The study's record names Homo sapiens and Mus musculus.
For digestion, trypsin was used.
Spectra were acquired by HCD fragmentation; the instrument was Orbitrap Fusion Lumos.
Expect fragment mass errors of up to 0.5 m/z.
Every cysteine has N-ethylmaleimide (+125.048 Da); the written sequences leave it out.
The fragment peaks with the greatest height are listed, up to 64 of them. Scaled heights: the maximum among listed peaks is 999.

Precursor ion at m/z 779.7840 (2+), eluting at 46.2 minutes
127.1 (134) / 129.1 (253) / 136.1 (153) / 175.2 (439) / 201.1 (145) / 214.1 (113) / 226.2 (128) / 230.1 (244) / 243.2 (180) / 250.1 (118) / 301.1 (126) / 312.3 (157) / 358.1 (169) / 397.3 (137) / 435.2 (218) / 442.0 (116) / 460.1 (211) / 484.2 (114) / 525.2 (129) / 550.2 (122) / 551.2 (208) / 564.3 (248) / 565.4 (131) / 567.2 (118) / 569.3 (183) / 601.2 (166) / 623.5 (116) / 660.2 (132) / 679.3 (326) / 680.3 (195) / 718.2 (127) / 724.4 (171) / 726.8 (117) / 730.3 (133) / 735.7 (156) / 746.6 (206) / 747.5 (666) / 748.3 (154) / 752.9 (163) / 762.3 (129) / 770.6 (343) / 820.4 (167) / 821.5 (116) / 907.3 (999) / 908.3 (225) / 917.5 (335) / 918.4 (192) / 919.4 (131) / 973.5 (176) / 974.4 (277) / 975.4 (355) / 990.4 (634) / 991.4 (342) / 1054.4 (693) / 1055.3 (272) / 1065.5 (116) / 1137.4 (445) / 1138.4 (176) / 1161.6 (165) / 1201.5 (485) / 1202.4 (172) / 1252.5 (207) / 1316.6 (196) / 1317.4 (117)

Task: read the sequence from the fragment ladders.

For precursor m/z 779.7840 and charge 2+: neutral mass 1557.553 Da.

From a start of water plus a proton (19.018), the y ions read from the C-terminal end:
y1 175.2: +156.2 = R
y3 435.2: +260.0 = maybe E + M, or F + L/I, or L/I + M(+15.99), or P + Y; order not shown
y4 564.3: +129.1 = E
y5 679.3: +115.0 = D
y6 907.3: +228.0 = C(+125.05)
y7 1054.4: +147.1 = tentatively F, or M(+15.99)
y8 1201.5: +147.1 = F
y9 1316.6: +115.1 = D
The last y ion falls 242.0 short of MH+, which corresponds to maybe E + L/I, or K/Q + N; order not shown

The b series goes from the N-terminus, and its starting value is a proton (1.007):
b? 129.1: +128.1 = maybe K/Q, or A + G; order not shown
b? 243.2: +114.1 = N
b? 358.1: +114.9 = D

From these steps alone: {128.1}NDF{147.1}CDE{260.0}R.

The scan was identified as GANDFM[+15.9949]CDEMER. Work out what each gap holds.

GA weighs 128.059, for the gap of 128.1.
M[+15.9949] weighs 147.035, for the gap of 147.1.
ME weighs 260.083, for the gap of 260.0.
The peptide's calculated mass is 1557.553 Da.

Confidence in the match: 99%
Peak identities: y1 at 175.2 | y3 at 435.2 | y4 at 564.3 | y5 at 679.3 | y6 at 907.3 | y7 at 1054.4 | y8 at 1201.5 | y8^2 at 601.2 | y9 at 1316.6 | b2 at 129.1 | b3 at 243.2 | b4 at 358.1 | b3-17 at 226.2 | precursor-18^2 at 770.6 | y6 isotope at 908.3 | y7 isotope at 1055.3 | y8 isotope at 1202.4 | y9 isotope at 1317.4